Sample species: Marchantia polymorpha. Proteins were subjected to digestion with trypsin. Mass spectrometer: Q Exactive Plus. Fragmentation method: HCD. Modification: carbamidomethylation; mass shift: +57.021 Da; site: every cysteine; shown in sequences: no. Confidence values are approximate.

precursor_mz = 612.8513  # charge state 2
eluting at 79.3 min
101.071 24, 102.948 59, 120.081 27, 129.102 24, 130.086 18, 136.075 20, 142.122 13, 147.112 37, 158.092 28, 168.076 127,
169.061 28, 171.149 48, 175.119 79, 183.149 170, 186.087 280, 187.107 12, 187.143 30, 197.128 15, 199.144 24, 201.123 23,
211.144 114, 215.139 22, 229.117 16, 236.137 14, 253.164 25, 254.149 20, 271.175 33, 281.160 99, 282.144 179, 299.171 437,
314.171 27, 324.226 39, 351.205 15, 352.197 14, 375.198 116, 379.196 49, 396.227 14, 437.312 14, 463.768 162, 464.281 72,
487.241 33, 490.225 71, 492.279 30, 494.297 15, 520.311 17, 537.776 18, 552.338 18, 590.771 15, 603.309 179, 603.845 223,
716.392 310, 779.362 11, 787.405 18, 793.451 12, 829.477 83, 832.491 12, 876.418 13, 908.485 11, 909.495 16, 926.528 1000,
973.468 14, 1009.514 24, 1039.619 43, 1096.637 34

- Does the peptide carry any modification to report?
  No, none to report.

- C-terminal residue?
  R, arginine.

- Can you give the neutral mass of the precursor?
  That works out to 1223.688 Da: (m/z − 1.00728) × 2.

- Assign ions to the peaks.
  101.071 = a1; 158.092 = a2; 168.076 = b2-H2O; 169.061 = b2-NH3; 175.119 = y1; 183.149 = int. LP-CO; 186.087 = b2; 201.123 = int. ID-CO; 211.144 = int. LP; 229.117 = int. ID; 271.175 = a3; 281.160 = b3-H2O; 282.144 = b3-NH3; 299.171 = b3; 324.226 = int. LPI; 375.198 = y3; 379.196 = b4-NH3; 396.227 = b4; 437.312 = int. LPII; 463.768 = y8++; 490.225 = y4; 492.279 = b5-NH3; 520.311 = y9++; 552.338 = int. PIIID; 603.309 = y5; 603.845 = precursor-H2O++; 716.392 = y6; 829.477 = y7; 832.491 = b8-H2O; 909.495 = y8-NH3; 926.528 = y8; 1039.619 = y9; 1096.637 = y10

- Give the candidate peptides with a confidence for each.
  QGLPIIIDAER (near certain)

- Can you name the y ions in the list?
  y1, y3, y4, y5, y6, y7, y8, y9 and y10.

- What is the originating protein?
  Carbohydrate kinase PfkB domain-containing protein (AXG93_4182s1310, A0A176VFG3), residues 288 to 298; it is shared, with other genes numbering 1.